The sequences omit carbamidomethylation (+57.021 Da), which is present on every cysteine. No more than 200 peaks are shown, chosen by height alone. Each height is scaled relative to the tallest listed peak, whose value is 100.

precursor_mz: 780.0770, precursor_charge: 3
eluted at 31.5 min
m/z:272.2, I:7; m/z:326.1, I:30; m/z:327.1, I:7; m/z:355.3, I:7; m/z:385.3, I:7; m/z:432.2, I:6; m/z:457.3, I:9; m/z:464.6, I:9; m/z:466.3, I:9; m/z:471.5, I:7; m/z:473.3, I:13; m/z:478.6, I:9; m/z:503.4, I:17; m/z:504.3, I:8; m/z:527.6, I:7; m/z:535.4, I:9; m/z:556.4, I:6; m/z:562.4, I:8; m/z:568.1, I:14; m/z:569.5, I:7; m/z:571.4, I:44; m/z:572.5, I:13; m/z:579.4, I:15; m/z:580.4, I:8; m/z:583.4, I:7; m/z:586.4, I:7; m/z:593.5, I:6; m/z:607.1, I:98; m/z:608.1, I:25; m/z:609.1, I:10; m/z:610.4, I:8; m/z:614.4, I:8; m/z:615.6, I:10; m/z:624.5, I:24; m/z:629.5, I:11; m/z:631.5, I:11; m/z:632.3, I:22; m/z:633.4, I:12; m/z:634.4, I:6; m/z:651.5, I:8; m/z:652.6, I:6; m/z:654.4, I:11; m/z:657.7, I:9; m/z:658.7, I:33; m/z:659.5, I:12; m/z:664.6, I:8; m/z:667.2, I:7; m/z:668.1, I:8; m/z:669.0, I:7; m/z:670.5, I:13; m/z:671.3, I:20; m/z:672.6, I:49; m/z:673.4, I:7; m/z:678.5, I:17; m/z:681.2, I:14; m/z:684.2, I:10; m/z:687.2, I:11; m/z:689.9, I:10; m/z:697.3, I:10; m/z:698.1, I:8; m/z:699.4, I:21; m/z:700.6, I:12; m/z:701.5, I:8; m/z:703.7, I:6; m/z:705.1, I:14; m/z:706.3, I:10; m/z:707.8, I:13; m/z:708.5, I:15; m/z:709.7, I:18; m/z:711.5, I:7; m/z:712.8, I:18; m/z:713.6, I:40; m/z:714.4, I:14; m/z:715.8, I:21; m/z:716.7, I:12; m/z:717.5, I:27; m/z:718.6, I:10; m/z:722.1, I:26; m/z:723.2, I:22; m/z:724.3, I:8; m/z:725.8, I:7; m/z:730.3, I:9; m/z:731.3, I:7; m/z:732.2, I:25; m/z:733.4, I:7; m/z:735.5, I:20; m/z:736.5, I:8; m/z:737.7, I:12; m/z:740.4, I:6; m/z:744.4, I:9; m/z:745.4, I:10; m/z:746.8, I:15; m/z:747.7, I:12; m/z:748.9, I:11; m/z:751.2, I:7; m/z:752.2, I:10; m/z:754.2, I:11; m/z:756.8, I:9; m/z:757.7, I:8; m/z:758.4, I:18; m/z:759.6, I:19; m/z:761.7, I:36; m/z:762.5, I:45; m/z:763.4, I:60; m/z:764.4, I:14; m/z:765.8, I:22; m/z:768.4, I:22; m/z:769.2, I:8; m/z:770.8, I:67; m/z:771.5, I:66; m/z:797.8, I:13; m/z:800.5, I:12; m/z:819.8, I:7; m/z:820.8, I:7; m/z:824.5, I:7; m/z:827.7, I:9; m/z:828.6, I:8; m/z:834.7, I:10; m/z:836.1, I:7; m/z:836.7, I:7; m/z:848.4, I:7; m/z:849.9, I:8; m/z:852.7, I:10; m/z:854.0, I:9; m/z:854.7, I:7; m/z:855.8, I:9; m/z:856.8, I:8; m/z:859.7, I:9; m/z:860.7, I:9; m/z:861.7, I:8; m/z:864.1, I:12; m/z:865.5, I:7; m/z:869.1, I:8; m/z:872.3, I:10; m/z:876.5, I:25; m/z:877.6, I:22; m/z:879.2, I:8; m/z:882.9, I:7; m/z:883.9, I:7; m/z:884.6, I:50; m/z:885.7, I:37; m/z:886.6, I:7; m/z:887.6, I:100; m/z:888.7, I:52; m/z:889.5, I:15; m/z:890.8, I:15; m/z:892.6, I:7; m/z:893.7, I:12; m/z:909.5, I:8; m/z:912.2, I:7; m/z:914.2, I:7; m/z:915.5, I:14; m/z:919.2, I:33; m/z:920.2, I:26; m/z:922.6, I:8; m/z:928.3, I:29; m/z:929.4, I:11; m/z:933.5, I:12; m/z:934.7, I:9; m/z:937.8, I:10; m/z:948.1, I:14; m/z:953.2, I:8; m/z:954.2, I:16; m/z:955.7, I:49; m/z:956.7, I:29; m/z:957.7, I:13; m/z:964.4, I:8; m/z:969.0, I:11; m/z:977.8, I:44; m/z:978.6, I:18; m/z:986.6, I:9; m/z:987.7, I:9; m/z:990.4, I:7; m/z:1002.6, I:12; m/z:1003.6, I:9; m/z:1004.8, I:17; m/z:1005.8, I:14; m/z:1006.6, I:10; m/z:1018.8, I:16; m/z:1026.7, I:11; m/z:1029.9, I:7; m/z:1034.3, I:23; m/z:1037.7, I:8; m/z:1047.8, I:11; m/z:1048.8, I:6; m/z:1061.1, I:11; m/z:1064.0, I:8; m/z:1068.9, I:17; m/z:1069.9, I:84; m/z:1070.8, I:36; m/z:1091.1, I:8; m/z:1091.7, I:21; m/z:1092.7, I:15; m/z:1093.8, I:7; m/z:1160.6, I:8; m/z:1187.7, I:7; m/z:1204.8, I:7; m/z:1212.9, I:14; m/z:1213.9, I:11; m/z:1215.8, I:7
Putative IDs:
1. TVALVQQHEKISQLMEAEQR: 99%
Modified residues: none; Molecular formula: C99H168N30O33S; Calculated monoisotopic mass: 2337.2111 Da; Precursor error: -0.8 ppm; Intensity explained: 15%; Source protein: UPF0342 protein YheA (yheA, O07542); Protein's organism: Bacillus subtilis; Residues whose order the peaks leave open: T1-V2, V5-Q6, H8-K10, S12-Q13, Q19-R20
Peak assignments:
ion	m/z
y3	432.2
y4	503.4
y5	632.3
y6	763.4
y7	876.5
y14^2+	864.1
y16^2+	977.8
y17^2+	1034.3
y18^2+	1069.9
y18^3+	713.6
b3	272.2
b4	385.3
b7	740.4
b10^2+	568.1
b11^2+	624.5
b13^2+	732.2
b15^2+	854.0
b17^2+	954.2
b18^2+	1018.8
y6 isotope	764.4

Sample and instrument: The sample was prepared from Bacillus subtilis subsp. subtilis str. 168. The sample: strain: 168 trp+; material: cells (intracellular proteins); extract: Arg-C digest; method: LTQ Orbitrap Elite, CID. Fragment ions were generated by CID. Fragment tolerance: 0.5 m/z.